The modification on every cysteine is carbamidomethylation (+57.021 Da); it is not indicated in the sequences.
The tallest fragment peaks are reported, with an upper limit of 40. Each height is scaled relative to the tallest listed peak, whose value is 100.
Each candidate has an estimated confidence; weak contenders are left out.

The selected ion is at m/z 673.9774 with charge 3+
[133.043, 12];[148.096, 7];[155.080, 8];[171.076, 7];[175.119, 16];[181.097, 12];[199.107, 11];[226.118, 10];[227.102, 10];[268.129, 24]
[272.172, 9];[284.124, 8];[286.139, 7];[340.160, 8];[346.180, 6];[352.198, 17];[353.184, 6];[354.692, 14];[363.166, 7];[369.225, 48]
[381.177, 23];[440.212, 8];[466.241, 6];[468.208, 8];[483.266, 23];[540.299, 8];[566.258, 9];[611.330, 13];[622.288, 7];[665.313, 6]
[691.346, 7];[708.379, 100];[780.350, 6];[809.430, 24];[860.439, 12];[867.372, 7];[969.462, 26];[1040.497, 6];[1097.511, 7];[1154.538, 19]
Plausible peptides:
1. [Acetyl]-ASPTSPGPEGGACTPQNPPR | 99%
Formula: C83H130N26O31S
Calculated monoisotopic mass: 2018.9116 Da
Mass error: -0.6 ppm
Intensity explained: 87%
Backbone bonds with an ion: 11 of 19
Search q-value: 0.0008
Precursor neutral mass: 2018.910 Da
Order not fixed by the main ion series: A1-E9
Explained peaks: 133.043 Imm-C(cam), 155.080 int(PG), 175.119 y1, 181.097 int(PT-H2O), 199.107 int(PT), 226.118 int(PQ), 227.102 int(PE), 268.129 int(SPT-H2O), 272.172 y2, 284.124 int(GPE), 286.139 int(SPT), 340.160 int(PQN), 346.180 y6-NH3 2+, 352.198 y3-NH3, 354.692 y6 2+, 369.225 y3, 381.177 b4-H2O, 440.212 int(PTSPG), 466.241 y4-NH3, 468.208 b5-H2O, 483.266 y4, 611.330 y5, 622.288 b7-H2O, 691.346 y6-NH3, 708.379 y6, 809.430 y7, 969.462 y8, 1040.497 y9, 1097.511 y10, 1154.538 y11

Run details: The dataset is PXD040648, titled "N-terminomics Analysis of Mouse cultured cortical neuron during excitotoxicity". The sample was prepared from Mus musculus. Sample conditions: strain: C57BL/6; material: primary cortical neurons (embryonic, 7 days in vitro); medium: neurobasal medium with B27; extract: N-terminal peptide enrichment (TAILS); fraction: fraction 1. Digested with trypsin. For these measurements the instrument was LTQ Orbitrap and fragmentation was done by HCD.